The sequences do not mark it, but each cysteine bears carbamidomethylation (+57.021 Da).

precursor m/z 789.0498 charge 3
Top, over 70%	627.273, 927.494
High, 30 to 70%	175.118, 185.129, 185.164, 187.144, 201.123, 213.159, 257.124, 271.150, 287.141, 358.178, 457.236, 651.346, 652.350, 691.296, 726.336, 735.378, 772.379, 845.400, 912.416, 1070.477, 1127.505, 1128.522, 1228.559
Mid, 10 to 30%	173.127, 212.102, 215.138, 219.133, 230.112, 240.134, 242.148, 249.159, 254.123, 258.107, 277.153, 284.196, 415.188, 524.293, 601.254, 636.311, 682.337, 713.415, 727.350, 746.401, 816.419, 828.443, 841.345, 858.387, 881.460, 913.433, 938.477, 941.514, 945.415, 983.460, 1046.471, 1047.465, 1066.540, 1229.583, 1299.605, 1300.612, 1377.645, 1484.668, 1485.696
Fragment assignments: 175.118 y1, 627.273 y5, 726.336 y6, 912.416 y7, 983.460 y8, 1070.477 y9, 1127.505 y10, 1228.559 y11, 1299.605 y12, 1484.668 y14, 271.150 b2, 524.293 b5, 652.350 b6, 881.460 b8, 938.477 b9, 1066.540 b10, 727.350 b15^2+, 913.433 b18^2+, 254.123 b2-17, 735.378 b7-18, 212.102 int. ATG-18, 230.112 int. ATG, 257.124 int. GQA, 457.236 int. VQTQ, 1300.612 y12 iso1
Match: NRPGVQTQGQATGSAWVSSYDR [99%]
Modifications: none; Theoretical neutral mass: 2364.1207 Da; Matched intensity: 42%; Backbone bonds with an ion: 15 of 21; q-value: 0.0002; Observed mass: 2364.128 Da; Specificity: one end was not made by the enzyme; Stretches of unproven order: N1-R2, P3-V5, T7-Q8, S19-D21

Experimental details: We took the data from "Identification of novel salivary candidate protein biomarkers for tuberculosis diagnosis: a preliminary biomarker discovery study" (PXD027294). The sample comes from Homo sapiens. Sample conditions: material: saliva. The proteins underwent trypsin digestion. The peptide ions were fragmented by HCD; the mass spectrometer was Q Exactive.